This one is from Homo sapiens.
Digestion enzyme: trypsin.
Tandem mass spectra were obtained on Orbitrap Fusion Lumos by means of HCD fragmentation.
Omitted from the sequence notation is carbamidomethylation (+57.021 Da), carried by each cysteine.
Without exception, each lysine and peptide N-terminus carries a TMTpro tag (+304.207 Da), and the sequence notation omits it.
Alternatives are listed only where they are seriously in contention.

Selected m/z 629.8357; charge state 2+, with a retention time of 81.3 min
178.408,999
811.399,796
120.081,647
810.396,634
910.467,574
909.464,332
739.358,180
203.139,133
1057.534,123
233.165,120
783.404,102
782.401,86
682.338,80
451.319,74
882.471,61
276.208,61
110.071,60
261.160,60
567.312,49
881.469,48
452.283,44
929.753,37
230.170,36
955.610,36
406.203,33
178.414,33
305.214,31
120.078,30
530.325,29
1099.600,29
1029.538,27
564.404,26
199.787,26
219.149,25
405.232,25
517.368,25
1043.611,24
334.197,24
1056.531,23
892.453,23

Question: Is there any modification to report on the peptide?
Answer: No, there is none to report.

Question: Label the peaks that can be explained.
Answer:
120.08 Imm-F
203.14 y2
305.21 tag ion
452.28 b1
567.31 b2
682.34 b3
739.36 b4
782.40 a5
810.40 b5
881.47 a6
909.46 b6
1056.53 b7

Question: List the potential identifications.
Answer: FDDGAVFLA
Probability correct: 99%

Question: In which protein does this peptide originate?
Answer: Protein phosphatase 1 regulatory subunit 12A (PPP1R12A, O14974), residues 38 to 46.

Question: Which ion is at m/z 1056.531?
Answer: Peak m/z 1056.531 -> b7: the first 7 residues (FDDGAVF), charge 1+.

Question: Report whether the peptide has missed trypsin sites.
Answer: The peptide contains none.